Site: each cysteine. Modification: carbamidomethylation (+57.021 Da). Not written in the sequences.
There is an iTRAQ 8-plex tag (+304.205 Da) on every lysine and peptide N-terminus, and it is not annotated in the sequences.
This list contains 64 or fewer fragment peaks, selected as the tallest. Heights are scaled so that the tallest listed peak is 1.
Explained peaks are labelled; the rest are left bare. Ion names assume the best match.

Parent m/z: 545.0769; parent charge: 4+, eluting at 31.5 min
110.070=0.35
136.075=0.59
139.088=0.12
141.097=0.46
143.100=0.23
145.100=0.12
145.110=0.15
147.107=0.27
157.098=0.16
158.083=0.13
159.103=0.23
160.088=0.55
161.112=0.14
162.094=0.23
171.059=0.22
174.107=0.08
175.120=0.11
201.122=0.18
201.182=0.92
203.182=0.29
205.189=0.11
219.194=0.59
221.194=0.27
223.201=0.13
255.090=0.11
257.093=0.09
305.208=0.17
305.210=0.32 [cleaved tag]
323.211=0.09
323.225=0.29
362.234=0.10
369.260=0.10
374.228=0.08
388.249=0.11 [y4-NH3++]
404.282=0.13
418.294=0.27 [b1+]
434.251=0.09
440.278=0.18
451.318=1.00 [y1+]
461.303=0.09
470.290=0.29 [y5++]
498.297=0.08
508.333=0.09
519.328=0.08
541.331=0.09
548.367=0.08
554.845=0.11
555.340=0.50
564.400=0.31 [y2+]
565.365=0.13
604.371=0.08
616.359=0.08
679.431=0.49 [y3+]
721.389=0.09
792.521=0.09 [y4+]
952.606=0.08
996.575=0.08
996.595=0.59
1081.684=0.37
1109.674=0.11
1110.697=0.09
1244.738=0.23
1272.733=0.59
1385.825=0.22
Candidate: LGSKEDFLDIK
Conf.: 95%
Next best: none in contention
Elemental formula: C78[13C]21H165N22[15N]3O28
Monoisotopic mass: 2176.2871 Da
Precursor error: -4.0 ppm
Intensity explained: 19%
Backbone bonds with an ion: 6 of 10
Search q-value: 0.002
Protein match: Serine/threonine-protein kinase Sgk2 (Sgk2, Q9QZS5)
Species: Mus musculus
Observed mass: 2176.278 Da

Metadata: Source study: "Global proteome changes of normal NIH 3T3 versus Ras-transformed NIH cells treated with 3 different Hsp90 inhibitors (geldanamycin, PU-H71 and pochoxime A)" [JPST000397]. Species of origin: Mus musculus. Conditions of this sample: material: cultured fibroblast cells; time: 24 h treatment; medium: DMEM with 10% fetal bovine serum; mixed in run: normal NIH-3T3 and Ras-transformed NIH-3T3 cells treated with vehicle (DMSO), geldanamycin, PU-H71 or pochoxime A. Digested with trypsin. What were the spectra measured on? TripleTOF 5600.